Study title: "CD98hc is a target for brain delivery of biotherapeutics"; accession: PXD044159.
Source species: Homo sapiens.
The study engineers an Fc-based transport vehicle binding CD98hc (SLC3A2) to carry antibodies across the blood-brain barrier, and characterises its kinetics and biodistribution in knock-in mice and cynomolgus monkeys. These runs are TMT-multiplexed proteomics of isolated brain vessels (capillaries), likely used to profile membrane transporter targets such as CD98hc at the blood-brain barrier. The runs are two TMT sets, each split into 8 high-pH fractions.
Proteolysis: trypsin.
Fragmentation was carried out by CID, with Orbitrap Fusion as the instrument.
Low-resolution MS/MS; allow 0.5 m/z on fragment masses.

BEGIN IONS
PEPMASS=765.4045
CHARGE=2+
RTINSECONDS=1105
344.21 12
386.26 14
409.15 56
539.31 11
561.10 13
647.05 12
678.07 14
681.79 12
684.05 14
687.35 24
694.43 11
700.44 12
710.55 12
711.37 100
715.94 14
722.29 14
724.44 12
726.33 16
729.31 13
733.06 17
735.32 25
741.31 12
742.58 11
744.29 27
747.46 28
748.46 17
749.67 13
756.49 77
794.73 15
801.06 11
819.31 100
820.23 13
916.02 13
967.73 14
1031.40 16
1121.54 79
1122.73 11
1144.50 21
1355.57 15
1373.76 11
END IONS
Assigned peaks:
y(7)+	819.31
b(4)+	711.37
b(8)+	1121.54
precursor-H2O++	756.49
y(3)+	409.15
y(10)+	1144.50
y(9)+	1031.40
b(10)+	1355.57
b(1)+	386.26
y(7)+ isotope	820.23
b(8)+ isotope	1122.73
b(4)-NH3+	694.43
Best candidate: [TMT6plex]-RLPDAHSDYAR, probability 0.99
Mods: a TMT 6/10/11-plex tag on the N-terminus
Theoretical neutral mass: 1528.7949 Da
Error: -0.3 ppm
Intensity explained: 55%
Cleavages seen: 5 of 10
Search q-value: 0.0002
Taxon: Homo sapiens
Order not shown by the fragments: P3-D4, A5-D8, Y9-A10